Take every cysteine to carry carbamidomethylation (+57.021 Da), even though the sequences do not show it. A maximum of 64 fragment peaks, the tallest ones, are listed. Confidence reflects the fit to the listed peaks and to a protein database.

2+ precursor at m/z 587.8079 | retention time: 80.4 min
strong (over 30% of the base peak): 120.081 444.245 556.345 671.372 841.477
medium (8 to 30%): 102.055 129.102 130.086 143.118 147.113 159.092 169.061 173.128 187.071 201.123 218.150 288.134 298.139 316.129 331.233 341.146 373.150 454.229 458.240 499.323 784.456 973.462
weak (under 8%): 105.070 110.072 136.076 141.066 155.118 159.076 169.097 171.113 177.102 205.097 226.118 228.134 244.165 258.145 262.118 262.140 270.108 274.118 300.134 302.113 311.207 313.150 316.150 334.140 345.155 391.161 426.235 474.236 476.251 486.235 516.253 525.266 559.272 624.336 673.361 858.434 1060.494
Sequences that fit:
1) EGFGIDGPAIAK	99%
PTMs: none; Formula: C53H83N13O17; Theoretical neutral mass: 1173.6030 Da; Precursor error: -1.5 ppm; Bond coverage: 9 of 11; Measured neutral mass: 1173.601 Da; Residues the ladder does not order: E1-G2, P8-A9
Ion assignments: a1 (102.055); imm(F) (120.081); y1-H2O (129.102); y1-NH3 (130.086); int(GI-CO) (143.118); y1 (147.113); a2 (159.076); b2-H2O (169.061); int(PA) (169.097); int(GI) (171.113); int(GF-CO) (177.102); b2 (187.071); y2-NH3 (201.123); int(GF) (205.097); y2 (218.150); int(GPA) (226.118); int(GFG) (262.118); int(DGP) (270.108); b3-H2O (316.129); y3 (331.233); b3 (334.140); int(DGPA) (341.146); b4-H2O (373.150); b4 (391.161); b5-H2O (486.235); y5 (499.323); y6 (556.345); y7 (671.372); y8 (784.456); y9 (841.477)

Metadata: organism=Homo sapiens. Sample conditions: extract: depleted plasma, basic reversed-phase peptide fraction; fraction: 6. Note that fragmentation was by HCD.